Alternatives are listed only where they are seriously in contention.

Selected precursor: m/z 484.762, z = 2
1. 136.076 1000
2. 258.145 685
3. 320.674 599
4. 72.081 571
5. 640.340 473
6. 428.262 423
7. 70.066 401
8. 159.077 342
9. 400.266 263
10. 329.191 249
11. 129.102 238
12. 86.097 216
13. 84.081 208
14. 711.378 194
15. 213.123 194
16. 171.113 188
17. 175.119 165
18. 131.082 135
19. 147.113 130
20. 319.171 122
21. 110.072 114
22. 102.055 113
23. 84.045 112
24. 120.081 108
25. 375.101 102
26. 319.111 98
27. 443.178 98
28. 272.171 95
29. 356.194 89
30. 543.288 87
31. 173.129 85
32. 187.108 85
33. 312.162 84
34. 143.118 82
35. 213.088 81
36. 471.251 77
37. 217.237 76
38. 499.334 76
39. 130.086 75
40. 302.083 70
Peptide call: SAVAPDVPGR (prob. 99%)
Mods: none | Molecular formula: C41H69N13O14 | Calculated mass: 967.5087 Da | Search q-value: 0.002 | From protein: Uridine-cytidine kinase-like 1 (Uckl1, Q91YL3) | Protein's organism: Mus musculus | Precursor neutral mass: 967.509 Da | Cleavage: one end was not made by the enzyme
Peak identities:
mz,ion
175.119,y1
329.191,y3
428.262,y4
543.288,y5
320.674,y6²⁺
711.378,y7
356.194,y7²⁺
159.077,b2
258.145,b3
131.082,a2
143.118,int. AV-CO
171.113,int. AV
213.088,int. PD
70.066,imm(P)
72.081,imm(V)

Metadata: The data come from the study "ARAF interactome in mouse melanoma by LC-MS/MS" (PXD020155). The sample originates from Mus musculus. Conditions of this sample: strain: NRAS-mutated mouse melanoma cells; material: cultured melanoma cells; medium: HAM F-12 with 10% fetal bovine serum; extract: anti-ARAF immunoprecipitation, on-bead tryptic digest. Protease: trypsin. MS instrument: Q Exactive HF-X | fragmentation: HCD.